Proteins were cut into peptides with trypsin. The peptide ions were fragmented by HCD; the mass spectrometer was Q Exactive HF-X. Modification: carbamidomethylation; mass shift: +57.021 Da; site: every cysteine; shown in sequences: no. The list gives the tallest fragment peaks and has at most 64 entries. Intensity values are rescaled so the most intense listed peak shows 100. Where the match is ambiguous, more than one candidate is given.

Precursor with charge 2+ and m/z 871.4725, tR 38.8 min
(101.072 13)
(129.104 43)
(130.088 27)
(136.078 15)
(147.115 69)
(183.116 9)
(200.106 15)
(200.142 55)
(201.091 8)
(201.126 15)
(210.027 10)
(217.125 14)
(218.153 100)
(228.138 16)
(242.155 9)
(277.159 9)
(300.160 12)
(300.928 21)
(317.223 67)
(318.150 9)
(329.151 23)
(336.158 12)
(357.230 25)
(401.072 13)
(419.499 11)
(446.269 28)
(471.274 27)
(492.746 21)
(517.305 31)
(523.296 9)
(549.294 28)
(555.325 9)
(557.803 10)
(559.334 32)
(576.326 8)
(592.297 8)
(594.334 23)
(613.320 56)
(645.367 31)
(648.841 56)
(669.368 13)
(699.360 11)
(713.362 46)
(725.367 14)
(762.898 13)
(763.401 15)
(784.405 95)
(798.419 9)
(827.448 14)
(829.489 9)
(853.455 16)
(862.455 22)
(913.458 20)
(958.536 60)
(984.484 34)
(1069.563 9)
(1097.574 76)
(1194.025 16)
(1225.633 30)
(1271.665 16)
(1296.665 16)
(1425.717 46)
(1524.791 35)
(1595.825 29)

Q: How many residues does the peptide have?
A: It has 16 residues.

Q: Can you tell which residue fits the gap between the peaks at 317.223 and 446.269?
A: Peak-to-peak difference 129.046; matches glutamate (E), residue mass 129.043.

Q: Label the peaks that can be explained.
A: y1+ 147.115, y2+ 218.153, y3+ 317.223, y4+ 446.269, y5+ 517.305, y6+ 645.367, y8+ 829.489, y9+ 958.536, y12+ 1271.665, b2+ 201.126, b3+ 357.230, b4+ 471.274, b7+ 784.405, b8+ 913.458, b9+ 984.484, b9++ 492.746, b10+ 1097.574, b10++ 549.294, b11+ 1225.633, b11++ 613.320, b12+ 1296.665, b12++ 648.841, b13+ 1425.717, b13++ 713.362, b14+ 1524.791, b14++ 762.898, b15+ 1595.825, b15++ 798.419, y1-H2O+ 129.104, y1-NH3+ 130.088, y2-H2O+ 200.142, b2-H2O+ 183.116, p-H2O++ 862.455, int(QA) 200.106, int(EA) 201.091, int(IQ) 242.155, int(AEV) 300.160, int(QAE) 329.151, imm(Q) 101.072, b14++ M+1 763.401

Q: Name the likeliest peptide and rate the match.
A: {"SLRNPTDEAIQAEVAK": "very high"}

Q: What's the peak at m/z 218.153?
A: mz=218.153; ion=y2+; description=the last 2 residues (AK), charge 1+